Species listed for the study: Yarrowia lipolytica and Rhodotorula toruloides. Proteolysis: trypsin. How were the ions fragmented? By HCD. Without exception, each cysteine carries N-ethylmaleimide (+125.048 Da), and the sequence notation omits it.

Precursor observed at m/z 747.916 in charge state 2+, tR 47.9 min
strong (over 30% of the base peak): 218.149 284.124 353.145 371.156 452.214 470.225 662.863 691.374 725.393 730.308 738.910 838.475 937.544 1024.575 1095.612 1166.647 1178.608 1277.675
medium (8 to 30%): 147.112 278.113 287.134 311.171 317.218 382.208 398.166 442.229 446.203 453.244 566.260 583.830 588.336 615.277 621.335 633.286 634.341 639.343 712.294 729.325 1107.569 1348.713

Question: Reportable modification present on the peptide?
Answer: No modification to report.

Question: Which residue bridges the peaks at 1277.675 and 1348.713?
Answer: The interval measures 71.038 and matches alanine (A), residue mass 71.037.

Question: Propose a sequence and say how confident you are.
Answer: {"LGGTAASVLHEAAVAK": 0.99}

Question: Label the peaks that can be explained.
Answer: y1 = 147.112; y2 = 218.149; int GGTA = 287.134; b4-18 = 311.171; y3 = 317.218; b5-18 = 382.208; b6-18 = 453.244; y12^2 = 583.830; y6 = 588.336; b14^2 = 639.343; y14^2 = 662.863; y15^2 = 691.374; y7 = 725.393; prec-18^2 = 738.910; y8 = 838.475; y9 = 937.544; y10 = 1024.575; y11 = 1095.612; b12 = 1107.569; y12 = 1166.647; b13 = 1178.608; b14 = 1277.675; b15 = 1348.713

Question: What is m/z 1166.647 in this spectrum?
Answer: The m/z 1166.647 peak is y12, meaning the last 12 residues (AASVLHEAAVAK), charge 1+.

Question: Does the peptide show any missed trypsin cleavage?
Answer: Missed sites: 0.

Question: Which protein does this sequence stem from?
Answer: glycine dehydrogenase (aminomethyl-transferring) (RHTO0S_05e06458g, A0A061B115, Rhodotorula toruloides), residues 458 to 473 (shared; other genes: 3).

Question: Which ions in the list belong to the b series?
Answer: b12, b13, b14 and b15.